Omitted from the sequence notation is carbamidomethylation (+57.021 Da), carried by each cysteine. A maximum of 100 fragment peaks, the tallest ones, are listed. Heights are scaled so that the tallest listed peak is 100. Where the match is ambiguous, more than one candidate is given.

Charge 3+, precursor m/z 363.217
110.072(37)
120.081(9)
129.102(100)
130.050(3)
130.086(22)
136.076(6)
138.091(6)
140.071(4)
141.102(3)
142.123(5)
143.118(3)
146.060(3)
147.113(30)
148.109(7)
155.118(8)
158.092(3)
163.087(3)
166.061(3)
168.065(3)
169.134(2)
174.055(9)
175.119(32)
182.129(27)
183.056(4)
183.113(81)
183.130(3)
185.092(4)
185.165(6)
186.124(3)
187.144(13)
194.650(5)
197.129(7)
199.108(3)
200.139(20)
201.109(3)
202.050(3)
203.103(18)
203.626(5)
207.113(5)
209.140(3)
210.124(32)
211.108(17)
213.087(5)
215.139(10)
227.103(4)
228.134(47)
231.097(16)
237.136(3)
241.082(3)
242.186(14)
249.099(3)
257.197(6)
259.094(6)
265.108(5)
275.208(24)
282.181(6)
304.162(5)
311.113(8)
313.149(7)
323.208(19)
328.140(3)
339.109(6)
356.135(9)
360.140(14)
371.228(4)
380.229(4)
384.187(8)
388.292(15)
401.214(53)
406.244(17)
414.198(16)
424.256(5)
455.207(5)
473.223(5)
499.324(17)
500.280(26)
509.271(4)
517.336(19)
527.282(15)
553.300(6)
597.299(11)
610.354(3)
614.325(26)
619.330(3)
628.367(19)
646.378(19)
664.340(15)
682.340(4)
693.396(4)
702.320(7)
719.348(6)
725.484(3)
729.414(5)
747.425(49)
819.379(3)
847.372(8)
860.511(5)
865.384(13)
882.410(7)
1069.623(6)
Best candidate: QVITEELKK [confident]
Modified residues: none; Elemental formula: C48H86N12O16; Backbone bonds with an ion: 7 of 8; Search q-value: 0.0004; Precursor neutral mass: 1086.629 Da
Marked peaks: 129.102 -> y(1)-18 | 130.086 -> y(1)-17 | 147.113 -> y(1) | 194.650 -> y(3)^2 | 200.139 -> a(2) | 210.124 -> b(2)-18 | 211.108 -> b(2)-17 | 228.134 -> b(2) | 257.197 -> y(2)-18 | 275.208 -> y(2) | 323.208 -> b(3)-18 | 360.140 -> int. TEE | 371.228 -> int. ELK | 388.292 -> y(3) | 424.256 -> b(4)-18 | 473.223 -> int. ITEE | 499.324 -> y(4)-18 | 517.336 -> y(4) | 553.300 -> b(5)-18 | 628.367 -> y(5)-18 | 646.378 -> y(5) | 682.340 -> b(6)-18 | 729.414 -> y(6)-18 | 747.425 -> y(6) | 860.511 -> y(7)

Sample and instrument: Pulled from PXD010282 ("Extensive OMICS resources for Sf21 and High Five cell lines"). The study covers Spodoptera frugiperda and Trichoplusia ni. Sample details: strain: Sf21; material: cells; extract: tryptic peptides, high pH reversed-phase prefractionated; method: MaxQuant Andromeda peak list, HCD FTMS. The protease here was trypsin. The peak lists were processed by MaxQuant, which moves fragments of known charge to their 1+ m/z.